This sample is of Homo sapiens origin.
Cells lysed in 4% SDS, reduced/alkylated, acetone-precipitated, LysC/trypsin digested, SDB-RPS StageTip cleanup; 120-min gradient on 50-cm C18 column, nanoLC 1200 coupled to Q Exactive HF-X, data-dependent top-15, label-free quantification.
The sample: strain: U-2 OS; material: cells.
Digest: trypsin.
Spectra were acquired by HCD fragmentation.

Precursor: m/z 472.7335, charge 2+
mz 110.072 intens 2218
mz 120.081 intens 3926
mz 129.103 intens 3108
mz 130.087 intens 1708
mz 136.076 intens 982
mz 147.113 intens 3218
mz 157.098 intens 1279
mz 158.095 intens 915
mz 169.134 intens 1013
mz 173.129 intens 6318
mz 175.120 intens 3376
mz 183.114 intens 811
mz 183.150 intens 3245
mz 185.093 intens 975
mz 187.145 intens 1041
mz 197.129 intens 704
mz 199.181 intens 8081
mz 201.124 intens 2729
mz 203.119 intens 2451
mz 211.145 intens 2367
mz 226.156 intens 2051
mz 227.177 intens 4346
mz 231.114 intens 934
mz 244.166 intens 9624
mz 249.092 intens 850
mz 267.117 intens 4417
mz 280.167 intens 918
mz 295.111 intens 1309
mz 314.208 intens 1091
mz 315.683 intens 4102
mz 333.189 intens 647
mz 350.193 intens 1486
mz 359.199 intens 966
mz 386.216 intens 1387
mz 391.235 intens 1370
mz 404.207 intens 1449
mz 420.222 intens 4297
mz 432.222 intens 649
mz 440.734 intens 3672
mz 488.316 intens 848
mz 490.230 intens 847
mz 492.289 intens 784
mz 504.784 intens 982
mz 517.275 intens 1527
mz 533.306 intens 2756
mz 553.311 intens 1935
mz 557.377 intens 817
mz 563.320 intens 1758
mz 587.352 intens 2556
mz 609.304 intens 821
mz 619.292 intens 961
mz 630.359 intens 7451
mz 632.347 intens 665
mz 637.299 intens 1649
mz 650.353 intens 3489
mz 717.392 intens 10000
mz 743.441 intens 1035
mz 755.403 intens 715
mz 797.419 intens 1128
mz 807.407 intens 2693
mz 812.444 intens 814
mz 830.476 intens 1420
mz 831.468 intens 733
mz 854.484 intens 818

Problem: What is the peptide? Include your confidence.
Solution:
- M[Oxidation]FSATFPK	0.99

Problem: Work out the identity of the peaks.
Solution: 120.08 (F immonium), 129.10 (y1-H2O), 130.09 (y1-NH3), 147.11 (y1), 226.16 (y2-H2O), 231.11 (b2-CH4SO), 244.17 (y2), 267.12 (a2), 295.11 (b2), 391.24 (y3), 440.73 (prec-CH4SO++), 490.23 (b5-CH4SO), 563.32 (y5), 632.35 (y6-H2O), 637.30 (b6-CH4SO), 650.35 (y6), 797.42 (y7)

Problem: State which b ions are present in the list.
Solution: b2.